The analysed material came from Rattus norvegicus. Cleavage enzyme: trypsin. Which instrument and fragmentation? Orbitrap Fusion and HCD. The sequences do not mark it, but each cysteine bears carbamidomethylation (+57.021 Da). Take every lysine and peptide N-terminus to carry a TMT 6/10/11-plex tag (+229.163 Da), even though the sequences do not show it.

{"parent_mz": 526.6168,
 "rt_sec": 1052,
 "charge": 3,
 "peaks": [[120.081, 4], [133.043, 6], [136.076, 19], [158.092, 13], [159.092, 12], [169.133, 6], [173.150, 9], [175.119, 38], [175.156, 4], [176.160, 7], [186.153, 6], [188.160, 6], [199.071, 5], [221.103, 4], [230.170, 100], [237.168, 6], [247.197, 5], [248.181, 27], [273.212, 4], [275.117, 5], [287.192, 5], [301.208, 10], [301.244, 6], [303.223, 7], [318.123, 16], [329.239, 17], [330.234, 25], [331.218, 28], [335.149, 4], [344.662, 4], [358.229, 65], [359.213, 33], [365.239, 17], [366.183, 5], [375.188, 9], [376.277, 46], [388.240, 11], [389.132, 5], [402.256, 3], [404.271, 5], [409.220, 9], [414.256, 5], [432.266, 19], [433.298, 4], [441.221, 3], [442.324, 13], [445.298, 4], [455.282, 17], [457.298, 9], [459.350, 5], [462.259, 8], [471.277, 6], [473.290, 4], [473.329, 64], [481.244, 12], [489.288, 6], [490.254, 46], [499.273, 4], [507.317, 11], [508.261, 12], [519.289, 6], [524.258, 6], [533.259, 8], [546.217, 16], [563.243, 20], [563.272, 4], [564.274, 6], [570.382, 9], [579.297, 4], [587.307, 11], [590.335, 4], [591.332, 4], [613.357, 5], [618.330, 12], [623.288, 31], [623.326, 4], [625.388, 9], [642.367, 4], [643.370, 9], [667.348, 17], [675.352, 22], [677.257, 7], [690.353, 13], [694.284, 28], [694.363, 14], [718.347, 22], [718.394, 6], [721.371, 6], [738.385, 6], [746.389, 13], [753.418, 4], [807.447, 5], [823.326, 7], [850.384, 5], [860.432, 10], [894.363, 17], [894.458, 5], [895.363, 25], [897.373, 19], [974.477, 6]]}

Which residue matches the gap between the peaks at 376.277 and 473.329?
Observed difference: 97.052. Matching residue: proline (P). Residue mass: 97.053.

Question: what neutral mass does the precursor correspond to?
Neutral mass = 3 × (m/z − 1.00728) = 1576.829 Da.

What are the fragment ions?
{"376.277": "y_1", "473.329": "y_2", "237.168": "y_2++", "301.208": "b_1", "388.240": "b_2", "489.288": "b_3", "618.330": "b_4", "675.352": "b_5", "746.389": "b_6", "860.432": "b_7", "974.477": "b_8", "471.277": "b_3-H2O", "273.212": "a_1", "590.335": "a_4", "718.394": "a_6", "230.170": "whole tag"}

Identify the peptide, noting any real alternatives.
ASTEGANNMPK
Confidence: very strong, 99%

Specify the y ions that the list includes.
y1 and y2.

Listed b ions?
b1, b2, b3, b4, b5, b6, b7 and b8.